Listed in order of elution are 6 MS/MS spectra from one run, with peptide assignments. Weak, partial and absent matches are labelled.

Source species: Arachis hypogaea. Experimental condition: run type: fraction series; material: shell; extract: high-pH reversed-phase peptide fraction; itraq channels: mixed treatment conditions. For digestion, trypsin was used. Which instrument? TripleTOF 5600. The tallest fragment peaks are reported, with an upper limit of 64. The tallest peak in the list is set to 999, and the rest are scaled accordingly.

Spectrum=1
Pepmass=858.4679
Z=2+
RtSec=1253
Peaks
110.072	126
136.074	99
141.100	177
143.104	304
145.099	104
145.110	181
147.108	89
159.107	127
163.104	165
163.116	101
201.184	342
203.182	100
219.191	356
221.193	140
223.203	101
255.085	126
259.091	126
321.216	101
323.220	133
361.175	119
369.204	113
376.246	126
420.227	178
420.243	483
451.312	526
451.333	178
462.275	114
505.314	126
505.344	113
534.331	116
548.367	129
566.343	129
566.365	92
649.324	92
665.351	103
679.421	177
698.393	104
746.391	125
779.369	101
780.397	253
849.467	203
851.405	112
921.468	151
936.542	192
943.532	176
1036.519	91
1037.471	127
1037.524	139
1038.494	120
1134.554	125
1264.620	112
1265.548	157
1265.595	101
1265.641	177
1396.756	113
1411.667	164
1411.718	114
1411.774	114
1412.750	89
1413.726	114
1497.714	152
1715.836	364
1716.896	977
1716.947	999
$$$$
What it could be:
1) [+304.2054]-DLMDAADIDK[+304.2054] via the M+1 peak, probability 99%
Calculated monoisotopic mass: 1713.9069 Da
Species: Arachis hypogaea
Stretches of unproven order: L2-D4
Annotation: 420.243 b1, 451.312 y1, 566.343 y2, 679.421 y3, 921.468 b6, 936.542 y6, 1264.620 b9

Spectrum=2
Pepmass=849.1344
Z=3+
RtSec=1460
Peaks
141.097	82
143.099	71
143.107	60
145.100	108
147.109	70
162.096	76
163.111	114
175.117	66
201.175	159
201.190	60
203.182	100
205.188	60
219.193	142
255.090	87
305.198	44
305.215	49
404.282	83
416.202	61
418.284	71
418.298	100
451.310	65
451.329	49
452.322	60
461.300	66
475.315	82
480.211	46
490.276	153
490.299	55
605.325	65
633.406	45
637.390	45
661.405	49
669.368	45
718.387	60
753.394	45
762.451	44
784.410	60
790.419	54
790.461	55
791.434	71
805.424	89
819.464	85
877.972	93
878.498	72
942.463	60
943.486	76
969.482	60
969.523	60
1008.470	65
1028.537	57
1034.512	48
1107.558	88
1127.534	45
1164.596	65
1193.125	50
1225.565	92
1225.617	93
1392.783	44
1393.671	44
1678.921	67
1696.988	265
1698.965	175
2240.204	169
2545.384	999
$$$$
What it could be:
1) [+304.2054]-LGWEPK[+304.2054]PGESHLDAMLR via the M+1 peak, probability 95%
Calculated monoisotopic mass: 2543.3780 Da
Stretches of unproven order: W3-E4, P5-E9, S10-H11, L12-D13, A14-L16
Annotation: 175.117 y1, 418.298 b1, 475.315 b2, 490.276 y4, 633.406 a3, 718.387 y6, 877.972 y13++, 942.463 y8

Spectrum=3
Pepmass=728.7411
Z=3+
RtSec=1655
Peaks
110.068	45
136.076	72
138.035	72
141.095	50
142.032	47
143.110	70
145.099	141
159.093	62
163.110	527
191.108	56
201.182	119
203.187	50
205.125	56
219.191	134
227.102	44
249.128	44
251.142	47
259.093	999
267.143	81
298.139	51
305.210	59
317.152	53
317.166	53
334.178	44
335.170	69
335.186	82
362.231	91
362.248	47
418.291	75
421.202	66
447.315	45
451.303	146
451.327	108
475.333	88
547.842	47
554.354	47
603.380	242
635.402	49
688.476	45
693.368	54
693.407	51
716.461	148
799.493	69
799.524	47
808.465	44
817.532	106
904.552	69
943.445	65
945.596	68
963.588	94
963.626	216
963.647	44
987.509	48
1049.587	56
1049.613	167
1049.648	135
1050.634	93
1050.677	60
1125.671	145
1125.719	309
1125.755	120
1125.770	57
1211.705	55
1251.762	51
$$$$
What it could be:
1) [+304.2054]-LATENATEEIDQLK[+304.2054] via the M+1 peak, probability 20%
2) [+304.2054]-GQLLTAIGWDPYNK[+304.2054], probability 5%
3) [+304.2054]-LATEN[+0.9840]ATEEIDQLK[+304.2054], probability 5%
Annotation under the best match: 305.210 cleaved tag, 418.291 b1, 451.327 y1, 1049.613 y6

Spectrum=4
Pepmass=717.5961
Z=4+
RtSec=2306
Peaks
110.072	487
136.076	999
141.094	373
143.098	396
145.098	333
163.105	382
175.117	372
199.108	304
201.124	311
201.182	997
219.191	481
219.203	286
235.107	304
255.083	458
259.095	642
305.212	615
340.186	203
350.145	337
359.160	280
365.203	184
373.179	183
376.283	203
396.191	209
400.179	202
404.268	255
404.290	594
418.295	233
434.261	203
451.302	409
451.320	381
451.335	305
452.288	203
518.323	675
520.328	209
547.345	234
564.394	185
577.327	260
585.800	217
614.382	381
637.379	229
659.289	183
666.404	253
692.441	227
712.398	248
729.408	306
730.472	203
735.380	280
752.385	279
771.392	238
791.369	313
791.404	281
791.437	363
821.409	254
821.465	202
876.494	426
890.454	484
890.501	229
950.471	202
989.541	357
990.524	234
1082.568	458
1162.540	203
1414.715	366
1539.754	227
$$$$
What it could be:
1) [+304.2054]-VNPNFFVDFGAEPDGPSLAHEM[+15.9949]R via the M+1 peak, probability 45%
Annotation: 110.072 H immonium, 175.117 y1, 305.212 cleaved tag, 376.283 a1, 518.323 b2, 659.289 y5, 712.398 b4-NH3, 729.408 b4, 876.494 b5

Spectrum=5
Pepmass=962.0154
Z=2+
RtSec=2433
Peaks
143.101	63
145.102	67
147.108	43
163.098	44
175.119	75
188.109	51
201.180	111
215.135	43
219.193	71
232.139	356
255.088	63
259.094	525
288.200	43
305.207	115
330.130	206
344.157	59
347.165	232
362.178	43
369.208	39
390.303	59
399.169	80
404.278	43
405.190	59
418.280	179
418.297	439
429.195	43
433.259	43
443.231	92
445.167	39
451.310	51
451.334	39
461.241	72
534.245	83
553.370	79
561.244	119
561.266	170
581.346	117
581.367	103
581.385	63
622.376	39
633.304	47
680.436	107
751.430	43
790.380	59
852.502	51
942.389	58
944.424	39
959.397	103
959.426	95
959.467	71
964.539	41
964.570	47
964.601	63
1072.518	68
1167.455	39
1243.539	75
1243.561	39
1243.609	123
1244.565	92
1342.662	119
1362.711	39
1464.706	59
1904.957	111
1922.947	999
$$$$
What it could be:
1) [+304.2054]-IYVGNLPWDVDN[+0.9840]GR, probability 90%
Calculated monoisotopic mass: 1921.9841 Da
Precursor error: +16.7 ppm
Stretches of unproven order: G4-N5, P7-D9, V10-D11
Annotation: 175.119 y1, 232.139 y2, 330.130 int(DVD), 347.165 y3, 390.303 a1, 399.169 int(PWD), 418.297 b1, 445.167 y4-NH3, 553.370 a2, 561.266 y5, 581.367 b2, 680.436 b3, 942.389 y8-NH3, 959.426 y8, 964.570 b6, 1072.518 y9, 1243.561 y11, 1342.662 y12, 1362.711 b9

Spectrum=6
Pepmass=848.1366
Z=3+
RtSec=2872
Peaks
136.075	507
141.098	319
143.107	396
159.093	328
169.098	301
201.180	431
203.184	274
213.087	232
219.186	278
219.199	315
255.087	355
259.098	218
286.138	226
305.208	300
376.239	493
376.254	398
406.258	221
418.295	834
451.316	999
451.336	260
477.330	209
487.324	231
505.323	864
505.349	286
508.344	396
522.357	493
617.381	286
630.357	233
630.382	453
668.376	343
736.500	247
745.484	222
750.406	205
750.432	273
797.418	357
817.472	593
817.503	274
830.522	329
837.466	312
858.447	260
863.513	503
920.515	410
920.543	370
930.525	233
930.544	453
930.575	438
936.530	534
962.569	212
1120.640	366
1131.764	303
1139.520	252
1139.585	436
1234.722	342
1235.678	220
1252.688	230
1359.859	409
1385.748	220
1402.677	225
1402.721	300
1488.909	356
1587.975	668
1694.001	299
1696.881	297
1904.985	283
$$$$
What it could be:
1) [+304.2054]-APGYGVITNIIN[+0.9840]GGIEC[+57.0215]GK[+304.2054], probability 85%
Calculated monoisotopic mass: 2541.3722 Da
Precursor error: +6.2 ppm
Species: Arachis hypogaea
Stretches of unproven order: P2-G5, V6-I7, T8-I11, N12-I15
Annotation: 136.075 Y immonium, 376.254 b1, 451.316 y1, 508.344 y2, 668.376 y3, 750.406 b5, 797.418 y4, 962.569 b7, 1139.585 y8